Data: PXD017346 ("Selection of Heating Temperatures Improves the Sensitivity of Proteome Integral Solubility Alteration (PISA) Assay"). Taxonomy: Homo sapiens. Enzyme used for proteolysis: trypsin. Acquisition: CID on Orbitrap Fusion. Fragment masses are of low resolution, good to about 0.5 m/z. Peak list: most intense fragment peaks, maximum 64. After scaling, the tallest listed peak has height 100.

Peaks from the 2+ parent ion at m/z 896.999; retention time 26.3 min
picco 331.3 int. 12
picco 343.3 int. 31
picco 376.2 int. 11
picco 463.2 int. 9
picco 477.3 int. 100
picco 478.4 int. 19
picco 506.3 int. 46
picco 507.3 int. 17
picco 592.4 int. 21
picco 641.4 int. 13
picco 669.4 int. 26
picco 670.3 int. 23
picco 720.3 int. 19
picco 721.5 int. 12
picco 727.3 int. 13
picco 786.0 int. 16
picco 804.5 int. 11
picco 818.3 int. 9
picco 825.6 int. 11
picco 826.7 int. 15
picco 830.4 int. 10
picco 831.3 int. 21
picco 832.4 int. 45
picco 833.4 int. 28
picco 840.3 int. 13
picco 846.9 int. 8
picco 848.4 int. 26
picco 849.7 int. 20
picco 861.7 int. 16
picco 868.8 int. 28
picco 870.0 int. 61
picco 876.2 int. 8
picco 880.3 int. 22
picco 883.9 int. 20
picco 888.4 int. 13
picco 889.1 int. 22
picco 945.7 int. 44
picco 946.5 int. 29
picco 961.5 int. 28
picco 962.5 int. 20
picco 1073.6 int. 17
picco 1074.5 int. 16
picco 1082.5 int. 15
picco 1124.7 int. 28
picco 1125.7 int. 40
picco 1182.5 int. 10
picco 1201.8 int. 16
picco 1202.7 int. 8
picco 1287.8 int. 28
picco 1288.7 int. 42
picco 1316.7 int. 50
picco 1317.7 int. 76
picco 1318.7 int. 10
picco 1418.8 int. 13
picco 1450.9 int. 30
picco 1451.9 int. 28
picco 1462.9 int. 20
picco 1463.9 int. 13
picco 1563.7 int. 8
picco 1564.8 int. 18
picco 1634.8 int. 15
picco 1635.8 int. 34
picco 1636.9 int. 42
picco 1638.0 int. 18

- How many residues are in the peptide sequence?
  10 residues long.

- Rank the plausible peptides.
  [TMT6plex]-LYYYIQQDTK[TMT6plex]
Est. probability: 0.99

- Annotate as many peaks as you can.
    343.3 b1
  376.2 y1
  477.3 y2
  506.3 b2
  507.3 b2 iso1
  592.4 y3
  641.4 a3
  669.4 b3
  720.3 y4
  804.5 a4
  832.4 b4
  833.4 b4 iso1
  848.4 y5
  945.7 b5
  946.5 b5 iso1
  961.5 y6
  962.5 y6 iso1
  1073.6 b6
  1124.7 y7
  1287.8 y8
  1316.7 b8
  1450.9 y9
  1451.9 y9 iso1

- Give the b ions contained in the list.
  b1, b2, b3, b4, b5, b6 and b8.